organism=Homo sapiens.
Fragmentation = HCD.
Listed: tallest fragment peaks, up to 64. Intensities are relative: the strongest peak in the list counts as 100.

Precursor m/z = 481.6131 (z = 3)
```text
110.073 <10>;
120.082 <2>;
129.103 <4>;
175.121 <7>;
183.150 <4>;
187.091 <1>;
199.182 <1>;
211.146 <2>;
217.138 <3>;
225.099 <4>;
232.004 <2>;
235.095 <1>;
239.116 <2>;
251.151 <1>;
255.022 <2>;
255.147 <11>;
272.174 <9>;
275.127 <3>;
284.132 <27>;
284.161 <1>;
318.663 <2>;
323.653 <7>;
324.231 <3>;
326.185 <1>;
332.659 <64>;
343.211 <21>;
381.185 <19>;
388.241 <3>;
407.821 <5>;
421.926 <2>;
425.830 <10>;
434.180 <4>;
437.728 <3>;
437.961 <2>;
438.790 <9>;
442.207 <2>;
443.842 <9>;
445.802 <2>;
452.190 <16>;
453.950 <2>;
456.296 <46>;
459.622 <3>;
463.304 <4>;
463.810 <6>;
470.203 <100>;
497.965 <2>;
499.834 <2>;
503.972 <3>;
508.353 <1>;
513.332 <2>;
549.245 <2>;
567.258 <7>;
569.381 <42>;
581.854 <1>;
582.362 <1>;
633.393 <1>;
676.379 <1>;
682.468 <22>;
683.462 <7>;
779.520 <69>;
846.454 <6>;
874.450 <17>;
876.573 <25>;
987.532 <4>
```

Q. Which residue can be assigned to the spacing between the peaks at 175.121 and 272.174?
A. The peaks are 97.053 apart, matching proline (P) with residue mass 97.053.

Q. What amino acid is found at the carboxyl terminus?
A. It is arginine (R).

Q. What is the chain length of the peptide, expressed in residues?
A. 14 residues.

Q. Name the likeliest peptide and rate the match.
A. HSSTGPPPLLLAPR 99%

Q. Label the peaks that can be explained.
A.
- immonium H, 110.073
- y1, 175.121
- int. PL-CO, 183.150
- int. PL, 211.146
- b2, 225.099
- y2-NH3, 255.147
- y2, 272.174
- b6-H2O++, 275.127
- b6++, 284.132
- b7-H2O++, 323.653
- int. PLL, 324.231
- y3-NH3, 326.185
- b7++, 332.659
- y3, 343.211
- b8++, 381.185
- b9++, 437.728
- y8++, 438.790
- a5, 442.207
- b5-H2O, 452.190
- y4, 456.296
- b5, 470.203
- int. PLLLA, 508.353
- b6-H2O, 549.245
- b6, 567.258
- y5, 569.381
- y6, 682.468
- y7, 779.520
- a9, 846.454
- b9, 874.450
- y8, 876.573
- b10, 987.532

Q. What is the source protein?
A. Transcriptional repressor p66-alpha (GATAD2A, Q86YP4), residues 260 to 273.

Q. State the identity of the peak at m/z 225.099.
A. What appears at m/z 225.099 is b2, namely the first 2 residues (HS), charge 1+.

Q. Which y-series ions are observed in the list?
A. y1, y2, y3, y4, y5, y6, y7 and y8.